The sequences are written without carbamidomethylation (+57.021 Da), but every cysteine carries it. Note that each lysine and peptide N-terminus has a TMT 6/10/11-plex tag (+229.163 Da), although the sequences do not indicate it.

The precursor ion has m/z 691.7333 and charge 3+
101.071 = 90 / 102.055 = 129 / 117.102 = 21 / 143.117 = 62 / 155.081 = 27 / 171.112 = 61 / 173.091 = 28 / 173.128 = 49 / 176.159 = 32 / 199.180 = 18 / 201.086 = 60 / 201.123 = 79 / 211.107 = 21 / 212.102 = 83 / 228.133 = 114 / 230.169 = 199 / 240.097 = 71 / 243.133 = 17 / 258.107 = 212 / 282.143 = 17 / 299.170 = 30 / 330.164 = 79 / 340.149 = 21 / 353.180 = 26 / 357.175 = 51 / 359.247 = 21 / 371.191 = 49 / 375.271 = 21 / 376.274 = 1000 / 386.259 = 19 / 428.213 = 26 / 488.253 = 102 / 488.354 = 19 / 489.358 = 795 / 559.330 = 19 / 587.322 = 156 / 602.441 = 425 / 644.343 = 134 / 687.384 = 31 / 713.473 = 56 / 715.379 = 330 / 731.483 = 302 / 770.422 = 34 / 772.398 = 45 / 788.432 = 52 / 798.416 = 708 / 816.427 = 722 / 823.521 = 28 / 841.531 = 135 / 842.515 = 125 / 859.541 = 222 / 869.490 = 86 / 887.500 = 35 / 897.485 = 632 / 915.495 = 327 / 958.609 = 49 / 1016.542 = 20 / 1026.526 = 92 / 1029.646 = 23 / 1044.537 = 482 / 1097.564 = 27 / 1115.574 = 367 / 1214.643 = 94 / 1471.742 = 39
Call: EEVGATVEAVQELIK (0.99)
PTMs: only the fixed ones
Formula: C86[13C]8H159N19[15N]2O30
Matched intensity: 95%
Backbone bonds with an ion: 13 of 14
Protein: Spectrin beta chain (NEMVEDRAFT_v1g165235, A7S1C0)
Protein's organism: Nematostella vectensis
Neutral mass: 2072.178 Da
Stretches of unproven order: E1-E2
Peak annotations:
ion	m/z
y1	376.274
y2	489.358
b6	816.427
b6-H2O	798.416
b7-H2O	897.485
b8	1044.537
y3	602.441
b9	1115.574
b5	715.379
b7	915.495
y4	731.483
y5	859.541
int QE	258.107
whole tag	230.169
b3	587.322
y5-H2O	841.531
b4	644.343
E immonium	102.055
y5-NH3	842.515
int VQ	228.133
b2	488.253
b10	1214.643
b8-H2O	1026.526
Q immonium	101.071
int TVE	330.164
int TV	201.123
int QE-H2O	240.097
int AV-CO	143.117
int AV	171.112
int EA	201.086
y4-H2O	713.473
a6	788.432
int VQE	357.175
int QEL	371.191
int TV-CO	173.128
y6	958.609
b12	1471.742
a7	887.500
a5	687.384
int AVQ	299.170
int AT	173.091
int AT-H2O	155.081
b9-H2O	1097.564
int EAVQ	428.213
int QEL-H2O	353.180
y7	1029.646
y1-NH3	359.247
a8	1016.542
a3	559.330
int EL	243.133

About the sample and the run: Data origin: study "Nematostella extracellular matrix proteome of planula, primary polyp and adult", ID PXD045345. Taxon: Nematostella vectensis. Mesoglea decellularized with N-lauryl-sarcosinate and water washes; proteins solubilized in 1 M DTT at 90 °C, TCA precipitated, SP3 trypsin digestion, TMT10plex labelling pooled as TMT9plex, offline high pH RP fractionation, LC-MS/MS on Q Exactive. The sample: material: decellularized mesoglea (extracellular matrix). The protease here was trypsin. Instrument = Q Exactive.